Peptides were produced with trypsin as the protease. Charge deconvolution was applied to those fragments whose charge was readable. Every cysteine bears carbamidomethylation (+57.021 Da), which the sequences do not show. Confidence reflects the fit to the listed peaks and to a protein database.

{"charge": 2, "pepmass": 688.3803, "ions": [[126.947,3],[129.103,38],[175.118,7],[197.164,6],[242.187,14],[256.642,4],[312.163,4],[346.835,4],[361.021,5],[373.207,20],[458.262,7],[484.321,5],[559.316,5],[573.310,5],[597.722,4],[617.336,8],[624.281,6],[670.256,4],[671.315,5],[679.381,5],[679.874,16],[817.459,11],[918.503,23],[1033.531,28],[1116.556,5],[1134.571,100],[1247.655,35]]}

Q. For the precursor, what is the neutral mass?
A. M = (m/z − 1.00728) × 2 = 1374.746 Da.

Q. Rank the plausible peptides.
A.
#1 KLTDTSLSNQLR: firm, 99%

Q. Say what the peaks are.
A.
y1: 175.118
b2: 242.187
b4: 458.262
b5: 559.316
y5: 617.336
parent-H2O^2+: 679.381
parent-NH3^2+: 679.874
y7: 817.459
y8: 918.503
y9: 1033.531
y10-H2O: 1116.556
y10: 1134.571
y11: 1247.655

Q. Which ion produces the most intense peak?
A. m/z: 1134.571 | Ion: y10 | Description: the last 10 residues (TDTSLSNQLR), charge 1+